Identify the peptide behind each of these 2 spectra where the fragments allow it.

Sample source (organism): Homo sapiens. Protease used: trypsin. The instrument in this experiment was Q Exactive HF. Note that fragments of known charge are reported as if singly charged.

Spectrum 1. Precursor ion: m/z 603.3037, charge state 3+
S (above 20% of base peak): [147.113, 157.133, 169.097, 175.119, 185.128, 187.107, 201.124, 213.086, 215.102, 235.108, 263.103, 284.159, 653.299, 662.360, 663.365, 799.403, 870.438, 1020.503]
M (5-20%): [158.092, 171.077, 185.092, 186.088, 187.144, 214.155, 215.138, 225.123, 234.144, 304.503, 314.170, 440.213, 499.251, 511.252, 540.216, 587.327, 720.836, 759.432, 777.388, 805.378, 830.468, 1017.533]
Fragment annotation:
147.113 y1 +K
587.327 y4 +W[Trp->Kynurenin]HL
799.403 y6 +PD
870.438 y7 +A
215.102 b2 +VD
314.170 b3 +V
499.251 b5 +NA
187.107 a2
440.213 PDVQ internal
511.252 PDVQA internal
540.216 PDW[Trp->Kynurenin]H internal
653.299 PDW[Trp->Kynurenin]HL internal
ID: VDVNAPDVQAPDW[Trp->Kynurenin]HLK - 35%

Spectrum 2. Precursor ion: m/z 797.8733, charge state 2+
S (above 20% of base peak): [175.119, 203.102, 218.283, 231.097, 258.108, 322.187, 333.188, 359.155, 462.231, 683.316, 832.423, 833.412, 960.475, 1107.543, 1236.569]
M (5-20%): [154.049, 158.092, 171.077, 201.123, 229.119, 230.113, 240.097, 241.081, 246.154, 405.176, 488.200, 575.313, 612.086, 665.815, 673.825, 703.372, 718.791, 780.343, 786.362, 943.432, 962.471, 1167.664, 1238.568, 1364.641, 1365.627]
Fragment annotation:
175.119 y1 +R
246.154 y2 +A
333.188 y3 +S
462.231 y4 +E
575.313 y5 +L
703.372 y6 +Q
832.423 y7 +E
960.475 y8 +Q
1107.543 y9 +F
1236.569 y10 +E
1364.641 y11 +Q
231.097 b2 +SE[Methyl]
359.155 b3 +Q
488.200 b4 +E
158.092 y1-NH3
673.825 y11-H2O++
203.102 a2
230.113 QE-CO internal
240.097 QE-H2O internal
258.108 QE internal
405.176 QEF internal
ID: SE[Methyl]QEFQEQLESAR - 90%